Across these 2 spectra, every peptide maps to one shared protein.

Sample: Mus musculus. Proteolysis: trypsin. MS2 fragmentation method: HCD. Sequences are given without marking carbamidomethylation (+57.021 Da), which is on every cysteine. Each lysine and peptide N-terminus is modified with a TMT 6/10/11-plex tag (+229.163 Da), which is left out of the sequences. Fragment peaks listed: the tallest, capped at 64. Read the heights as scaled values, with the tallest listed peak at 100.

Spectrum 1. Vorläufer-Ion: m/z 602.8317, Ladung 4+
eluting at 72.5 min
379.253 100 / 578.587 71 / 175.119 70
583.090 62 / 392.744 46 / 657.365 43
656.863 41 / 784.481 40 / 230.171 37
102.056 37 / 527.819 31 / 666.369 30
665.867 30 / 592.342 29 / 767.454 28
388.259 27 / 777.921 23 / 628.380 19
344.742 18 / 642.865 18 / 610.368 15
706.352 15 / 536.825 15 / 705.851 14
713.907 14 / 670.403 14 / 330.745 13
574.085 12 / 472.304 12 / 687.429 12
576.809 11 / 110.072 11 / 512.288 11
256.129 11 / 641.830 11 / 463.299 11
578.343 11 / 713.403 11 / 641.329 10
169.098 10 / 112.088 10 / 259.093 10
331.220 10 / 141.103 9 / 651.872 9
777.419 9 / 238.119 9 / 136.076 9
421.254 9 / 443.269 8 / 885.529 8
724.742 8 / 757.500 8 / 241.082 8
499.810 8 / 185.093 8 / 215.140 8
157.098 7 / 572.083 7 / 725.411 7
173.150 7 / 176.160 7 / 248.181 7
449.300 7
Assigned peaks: y1+ (175.12); y6+ (687.43); y7+ (784.48); y7++ (392.74); y8+ (885.53); y8++ (443.27); y9++ (499.81); y14++ (777.42); b1+ (331.22); b2++ (344.74); b5++ (512.29); b6++ (576.81); b7++ (641.33); b8++ (705.85); y6-NH3+ (670.40); y7-NH3+ (767.45); b3-H3PO4+ (757.50); b3-H3PO4++ (379.25); b5-H3PO4++ (463.30); b6-H3PO4++ (527.82); b7-H3PO4++ (592.34); b8-H3PO4++ (656.86); b9-H3PO4++ (713.40); PA-CO internal (141.10); PS-CO internal (157.10); PA internal (169.10); PS internal (185.09); LT internal (215.14); PSA-H2O internal (238.12); EE-H2O internal (241.08); PSA internal (256.13); EE internal (259.09); PSAVVR internal (610.37); imm. E (102.06); imm. R-NH3 (112.09); whole tag (230.17); b7++ iso1 (641.83); b8-H3PO4++ iso1 (657.37); b8++ iso1 (706.35); b9-H3PO4++ iso1 (713.91)
Proposed sequence: TKS(+79.97)PAEEELTPSAVVRR
Assignment confidence: 95%
Also possible: T(+79.97)KSPAEEELTPSAVVRR (5%)
Too few site-determining ions to place the modification firmly.

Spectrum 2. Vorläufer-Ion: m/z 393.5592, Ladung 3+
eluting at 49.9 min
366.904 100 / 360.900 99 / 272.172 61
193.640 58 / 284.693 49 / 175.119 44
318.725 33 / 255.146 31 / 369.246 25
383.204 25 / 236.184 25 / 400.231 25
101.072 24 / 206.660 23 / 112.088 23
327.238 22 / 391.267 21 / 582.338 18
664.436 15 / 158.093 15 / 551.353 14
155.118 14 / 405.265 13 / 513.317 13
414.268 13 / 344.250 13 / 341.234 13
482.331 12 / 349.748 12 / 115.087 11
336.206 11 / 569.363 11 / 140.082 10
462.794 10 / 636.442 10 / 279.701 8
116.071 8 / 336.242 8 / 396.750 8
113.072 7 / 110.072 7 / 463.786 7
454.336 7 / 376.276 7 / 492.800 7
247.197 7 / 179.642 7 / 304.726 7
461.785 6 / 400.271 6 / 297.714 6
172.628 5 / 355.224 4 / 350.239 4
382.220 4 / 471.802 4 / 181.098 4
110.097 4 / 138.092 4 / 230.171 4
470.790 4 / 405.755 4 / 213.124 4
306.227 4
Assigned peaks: y1+ (175.12); y2+ (272.17); y3+ (400.23); y4+ (513.32); b1++ (193.64); y1-NH3+ (158.09); y2-NH3+ (255.15); y3-H2O+ (382.22); y3-NH3+ (383.20); y5-H3PO4+ (582.34); b2-NH3+ (482.33); b3-H3PO4++ (284.69); b4-H3PO4++ (341.23); b5-H3PO4++ (405.27); p-H3PO4+++ (360.90); imm. Q (101.07); imm. R-NH3 (112.09); whole tag (230.17)
Proposed sequence: RLS(+79.97)LQPR
Assignment confidence: 99%
Also possible: none found

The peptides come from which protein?
Pleckstrin homology domain-containing family A member 6 (Plekha6, Q7TQG1).

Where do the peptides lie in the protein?
RLSLQPR (446-452), TKSPAEEELTPSAVVRR (899-915).

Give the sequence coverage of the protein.
2%, that is 24 of 1173 residues.